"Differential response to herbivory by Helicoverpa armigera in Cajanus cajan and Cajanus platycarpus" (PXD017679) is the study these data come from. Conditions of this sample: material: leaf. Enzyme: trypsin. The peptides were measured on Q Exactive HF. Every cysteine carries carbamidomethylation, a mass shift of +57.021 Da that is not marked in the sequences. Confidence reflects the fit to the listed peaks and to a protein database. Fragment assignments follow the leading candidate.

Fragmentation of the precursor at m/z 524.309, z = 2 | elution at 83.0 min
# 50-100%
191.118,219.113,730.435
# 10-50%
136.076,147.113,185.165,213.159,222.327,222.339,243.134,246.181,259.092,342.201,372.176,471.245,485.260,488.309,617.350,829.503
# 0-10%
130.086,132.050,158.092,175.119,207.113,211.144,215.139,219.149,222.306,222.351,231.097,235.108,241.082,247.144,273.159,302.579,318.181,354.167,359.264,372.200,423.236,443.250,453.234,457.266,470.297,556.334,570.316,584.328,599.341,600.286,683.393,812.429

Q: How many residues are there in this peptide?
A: The peptide is 9 residues long.

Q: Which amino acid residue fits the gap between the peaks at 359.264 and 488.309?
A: The distance between the peaks is 129.045, which fits the residue mass of glutamate (E), 129.043.

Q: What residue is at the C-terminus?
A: That is lysine (K).

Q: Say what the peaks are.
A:
191.118	a2
730.435	y6
219.113	b2
372.176	IEE internal
829.503	y7
471.245	VIEE internal
617.350	y5
243.134	IE internal
246.181	y2
185.165	VI-28 internal
485.260	IEEI internal
259.092	EE internal
147.113	y1
213.159	VI internal
342.201	VIE internal
488.309	y4
359.264	y3
219.149	FV-28 internal
215.139	IE-28 internal
130.086	y1-17
318.181	b3
354.167	IEE-18 internal
470.297	y4-18
599.341	y5-18
247.144	FV internal
241.082	EE-18 internal
231.097	EE-28 internal

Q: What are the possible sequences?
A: AFVIEEIVK
Est. probability: 0.99

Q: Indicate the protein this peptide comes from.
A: Uncharacterized protein (KK1_019385, A0A151TCK4), residues 138 to 146.